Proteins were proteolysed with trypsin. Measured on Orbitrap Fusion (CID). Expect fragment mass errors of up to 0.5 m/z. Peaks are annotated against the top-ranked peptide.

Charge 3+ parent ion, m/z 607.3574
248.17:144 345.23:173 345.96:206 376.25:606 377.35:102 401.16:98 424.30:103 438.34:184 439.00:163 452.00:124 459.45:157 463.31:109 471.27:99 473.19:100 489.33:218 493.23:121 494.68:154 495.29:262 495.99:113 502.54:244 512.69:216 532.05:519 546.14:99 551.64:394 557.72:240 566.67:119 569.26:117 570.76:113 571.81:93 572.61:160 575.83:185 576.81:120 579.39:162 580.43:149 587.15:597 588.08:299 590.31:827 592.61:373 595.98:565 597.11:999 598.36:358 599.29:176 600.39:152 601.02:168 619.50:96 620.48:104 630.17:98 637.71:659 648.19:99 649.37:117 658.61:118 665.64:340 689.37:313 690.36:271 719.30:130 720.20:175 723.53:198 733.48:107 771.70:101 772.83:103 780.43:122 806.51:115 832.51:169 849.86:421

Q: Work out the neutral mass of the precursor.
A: Using (m/z − 1.00728) × 3, the mass is 1819.050 Da.

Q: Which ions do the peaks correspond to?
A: y(6) (648.19), y(7) +A (719.30), y(8) +I (832.51), y(9)^2 +L (473.19), b(2) +[+229.1629]-HG (424.30), b(4) +K[+42.0106]A (665.64), b(6)^2 +PI (438.34), b(8)^2 +LI (551.64), b(9)^2 +A (587.15), b(10)^2 +T (637.71)

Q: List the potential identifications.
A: [+229.1629]-HGK[+42.0106]APILIATDVASR
Reliability: fairly high
Lower-ranked matches: none

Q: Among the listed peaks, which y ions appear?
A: y6, y7, y8 and y9.

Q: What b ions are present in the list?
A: b2, b4, b6, b8, b9 and b10.